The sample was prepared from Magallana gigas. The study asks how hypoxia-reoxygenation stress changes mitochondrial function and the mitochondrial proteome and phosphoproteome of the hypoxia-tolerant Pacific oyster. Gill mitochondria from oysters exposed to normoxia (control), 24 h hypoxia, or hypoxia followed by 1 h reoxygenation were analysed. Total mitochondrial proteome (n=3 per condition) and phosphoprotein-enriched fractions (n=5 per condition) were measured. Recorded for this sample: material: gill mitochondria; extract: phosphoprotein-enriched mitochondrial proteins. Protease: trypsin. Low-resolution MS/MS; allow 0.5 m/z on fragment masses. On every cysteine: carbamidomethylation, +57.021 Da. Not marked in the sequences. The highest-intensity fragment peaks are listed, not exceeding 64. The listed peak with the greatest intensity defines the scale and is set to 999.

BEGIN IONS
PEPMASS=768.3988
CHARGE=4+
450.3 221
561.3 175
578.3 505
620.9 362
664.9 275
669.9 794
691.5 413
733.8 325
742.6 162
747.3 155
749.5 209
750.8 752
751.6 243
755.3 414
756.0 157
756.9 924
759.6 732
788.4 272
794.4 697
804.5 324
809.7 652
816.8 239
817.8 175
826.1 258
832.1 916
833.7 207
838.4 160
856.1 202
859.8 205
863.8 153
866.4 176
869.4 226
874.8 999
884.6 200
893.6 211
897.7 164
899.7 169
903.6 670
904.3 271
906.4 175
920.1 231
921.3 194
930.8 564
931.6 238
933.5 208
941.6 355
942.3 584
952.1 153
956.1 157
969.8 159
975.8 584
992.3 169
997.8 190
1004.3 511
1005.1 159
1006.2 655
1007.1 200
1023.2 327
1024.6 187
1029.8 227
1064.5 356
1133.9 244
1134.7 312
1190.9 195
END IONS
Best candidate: EKVQEIHAQQLTLVNQFMELLQSDTK
Chance of being right: 99%
Other possibilities: none
Formula: C134H220N36O44S
Precursor mass error: -4.7 ppm
Share of listed intensity explained: 44%
Order taken from the database: E1-T12, L13-V14, D24-T25
Assigned peaks:
y4 450.3
y5 578.3
y6 691.5
y7 804.5
y8 933.5
y9 1064.5
y14²⁺ 833.7
b14²⁺ 809.7
b15²⁺ 866.4
b16²⁺ 930.8
b16³⁺ 620.9
b17²⁺ 1004.3
b17³⁺ 669.9
b20²⁺ 1190.9
b20³⁺ 794.4
b21³⁺ 832.1
b22³⁺ 874.8
b23³⁺ 903.6
b25³⁺ 975.8
y5-NH3 561.3